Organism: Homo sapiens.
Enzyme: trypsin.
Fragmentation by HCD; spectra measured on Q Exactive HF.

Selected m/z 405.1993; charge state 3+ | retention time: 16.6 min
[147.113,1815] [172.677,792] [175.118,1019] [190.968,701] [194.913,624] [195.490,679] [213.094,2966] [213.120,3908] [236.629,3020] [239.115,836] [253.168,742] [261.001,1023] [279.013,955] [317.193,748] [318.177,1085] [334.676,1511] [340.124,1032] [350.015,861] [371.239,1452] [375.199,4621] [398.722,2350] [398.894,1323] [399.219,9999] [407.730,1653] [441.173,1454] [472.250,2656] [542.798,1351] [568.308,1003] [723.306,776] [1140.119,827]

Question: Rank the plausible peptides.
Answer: SDHTLTSPGGGGK
Certainty: 0.99
Other candidates: none close

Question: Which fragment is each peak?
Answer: y1 147.113 | y4 318.177 | y5 375.199 | y6 472.250 | y6^2+ 236.629 | b3 340.124 | b4 441.173

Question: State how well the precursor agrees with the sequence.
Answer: The calculated m/z is 405.1984, so the error is +2.1 ppm.

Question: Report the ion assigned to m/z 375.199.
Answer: For m/z 375.199, the assignment is y5: the last 5 residues (GGGGK), charge 1+.

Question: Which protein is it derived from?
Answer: Nuclear receptor corepressor 2 (NCOR2, Q9Y618), residues 2387 to 2399.